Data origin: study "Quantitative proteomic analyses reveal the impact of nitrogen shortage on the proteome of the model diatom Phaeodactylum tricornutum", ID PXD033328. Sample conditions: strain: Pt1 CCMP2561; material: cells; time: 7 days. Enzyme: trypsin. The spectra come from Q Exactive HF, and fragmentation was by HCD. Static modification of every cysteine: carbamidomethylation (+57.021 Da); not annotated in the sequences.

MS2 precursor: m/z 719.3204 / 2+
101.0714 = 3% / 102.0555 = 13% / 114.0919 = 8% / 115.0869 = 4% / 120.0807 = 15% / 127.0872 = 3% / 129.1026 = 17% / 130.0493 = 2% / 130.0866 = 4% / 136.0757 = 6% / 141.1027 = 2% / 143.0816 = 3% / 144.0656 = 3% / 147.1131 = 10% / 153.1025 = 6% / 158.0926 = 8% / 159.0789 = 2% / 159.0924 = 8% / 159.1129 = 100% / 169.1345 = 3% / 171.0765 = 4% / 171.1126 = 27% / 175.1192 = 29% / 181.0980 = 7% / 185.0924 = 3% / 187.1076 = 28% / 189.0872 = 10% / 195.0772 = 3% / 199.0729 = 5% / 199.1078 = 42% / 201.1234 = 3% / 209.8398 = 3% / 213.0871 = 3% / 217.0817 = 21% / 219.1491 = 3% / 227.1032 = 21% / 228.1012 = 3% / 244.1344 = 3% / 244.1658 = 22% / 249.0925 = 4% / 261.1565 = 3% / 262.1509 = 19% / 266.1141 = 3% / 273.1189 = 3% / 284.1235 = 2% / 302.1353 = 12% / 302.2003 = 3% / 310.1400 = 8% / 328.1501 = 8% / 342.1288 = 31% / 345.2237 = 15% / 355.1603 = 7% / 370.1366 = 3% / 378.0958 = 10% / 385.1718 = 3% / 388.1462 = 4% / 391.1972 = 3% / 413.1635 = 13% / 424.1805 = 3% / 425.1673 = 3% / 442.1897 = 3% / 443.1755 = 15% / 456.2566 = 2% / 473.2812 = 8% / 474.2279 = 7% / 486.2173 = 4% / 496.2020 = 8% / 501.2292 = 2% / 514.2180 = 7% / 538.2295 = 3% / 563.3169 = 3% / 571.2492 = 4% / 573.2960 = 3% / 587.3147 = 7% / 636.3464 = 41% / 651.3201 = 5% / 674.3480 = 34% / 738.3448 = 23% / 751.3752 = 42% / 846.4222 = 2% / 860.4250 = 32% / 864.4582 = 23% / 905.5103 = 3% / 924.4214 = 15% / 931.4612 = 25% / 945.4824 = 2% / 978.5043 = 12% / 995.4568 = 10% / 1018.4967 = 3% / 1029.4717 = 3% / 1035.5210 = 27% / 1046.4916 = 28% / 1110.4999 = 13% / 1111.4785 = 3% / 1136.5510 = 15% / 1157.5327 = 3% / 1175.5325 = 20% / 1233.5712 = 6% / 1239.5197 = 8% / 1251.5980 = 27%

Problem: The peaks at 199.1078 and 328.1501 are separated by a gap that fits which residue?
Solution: The observed gap, 129.0423, agrees with the residue mass of glutamate (E), 129.0426.

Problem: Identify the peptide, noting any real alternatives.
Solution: TPEDAWSIM(ox)ESR
How sure: 0.99

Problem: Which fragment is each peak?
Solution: y1 at 175.1192 | y2 at 262.1509 | y3 at 391.1972 | y4 at 538.2295 | y5 at 651.3201 | y6 at 738.3448 | y7 at 924.4214 | y8 at 995.4568 | y9 at 1110.4999 | y10 at 1239.5197 | b2 at 199.1078 | b3 at 328.1501 | b4 at 443.1755 | b5 at 514.2180 | y1-NH3 at 158.0926 | y4-CH4SO at 474.2279 | y5-CH4SO at 587.3147 | y6-CH4SO at 674.3480 | y7-CH4SO at 860.4250 | y8-CH4SO at 931.4612 | y9-CH4SO at 1046.4916 | y10-CH4SO at 1175.5325 | b2-H2O at 181.0980 | b3-H2O at 310.1400 | b4-H2O at 425.1673 | b5-H2O at 496.2020 | a2 at 171.1126 | a5 at 486.2173 | internal PED at 342.1288 | internal PEDA at 413.1635 | E immonium at 102.0555 | W immonium at 159.0924

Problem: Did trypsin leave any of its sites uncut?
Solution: It has none.

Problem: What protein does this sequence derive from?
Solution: Translocator of the inner chloroplast envelope membrane 110k (Tic110, B7GEF3), residues 468 to 479.

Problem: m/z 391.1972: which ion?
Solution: m/z 391.1972 is y3: the last 3 residues (ESR), charge 1+.

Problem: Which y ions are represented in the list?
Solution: y1, y2, y3, y4, y5, y6, y7, y8, y9 and y10.